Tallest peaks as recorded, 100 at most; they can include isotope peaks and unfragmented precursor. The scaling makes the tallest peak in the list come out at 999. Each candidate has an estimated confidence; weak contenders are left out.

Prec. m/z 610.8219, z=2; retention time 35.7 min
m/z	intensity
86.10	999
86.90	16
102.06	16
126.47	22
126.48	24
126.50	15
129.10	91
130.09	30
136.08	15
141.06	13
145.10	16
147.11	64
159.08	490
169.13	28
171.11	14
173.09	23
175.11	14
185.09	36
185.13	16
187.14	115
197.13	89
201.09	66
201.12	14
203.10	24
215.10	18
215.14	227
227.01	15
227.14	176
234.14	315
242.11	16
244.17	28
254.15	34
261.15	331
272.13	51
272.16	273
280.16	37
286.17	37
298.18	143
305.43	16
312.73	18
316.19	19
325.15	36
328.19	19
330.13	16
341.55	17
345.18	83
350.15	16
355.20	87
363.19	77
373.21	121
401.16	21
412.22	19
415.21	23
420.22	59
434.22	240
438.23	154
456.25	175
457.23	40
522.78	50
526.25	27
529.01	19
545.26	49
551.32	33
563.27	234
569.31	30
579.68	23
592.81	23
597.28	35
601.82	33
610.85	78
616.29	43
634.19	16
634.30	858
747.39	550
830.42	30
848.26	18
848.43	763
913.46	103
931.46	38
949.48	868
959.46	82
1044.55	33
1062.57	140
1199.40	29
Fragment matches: immonium L/I at 86.10, immonium E at 102.06, y1-H2O at 129.10, y1-NH3 at 130.09, b2-H2O at 141.06, y1 at 147.11, b2 at 159.08, int AE-CO at 173.09, int TT-CO at 175.11, int TT-H2O at 185.09, int AL at 185.13, int LT-CO at 187.14, int LT-H2O at 197.13, int AE at 201.09, int TT at 203.10, int LT at 215.14, y2 at 234.14, a3 at 244.17, b3-H2O at 254.15, int AEA at 272.13, b3 at 272.16, int ALT at 286.17, int LTT-H2O at 298.18, int LTT at 316.19, int EAE at 330.13, y3-H2O at 345.18, b4-H2O at 355.20, y3 at 363.19, b4 at 373.21, int AEAE at 401.16, int TIAE at 415.21, y4 at 434.22, b5-H2O at 456.25, y10-H2O^2 at 522.78, y5-H2O at 545.26, y5 at 563.27, parent-H2O^2 at 601.82, y6-H2O at 616.29, y6 at 634.30, y7 at 747.39, y8-H2O at 830.42, y8 at 848.43, y9 at 949.48, y10-H2O at 1044.55, y10 at 1062.57
First choice: SALTTIAEAESK
Confidence in the match: 99%
Precursor mass error: -0.3 ppm | Intensity explained: 82% | Cleavages seen: 10 of 11 | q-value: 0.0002 | Measured neutral mass: 1219.629 Da | Peptide ends: one end was not made by the enzyme | Order not fixed by the main ion series: S1-A2

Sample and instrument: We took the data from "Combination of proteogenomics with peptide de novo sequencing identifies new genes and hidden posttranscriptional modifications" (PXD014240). Material from Sordaria macrospora was analysed. The sample: strain: R19027 (wild type); genotype: wild type; genome: PRJNA391581; material: mycelium; time: 7 days; medium: BMM liquid medium; method: trypsin digestion, pH 8. The peptides result from digestion with trypsin.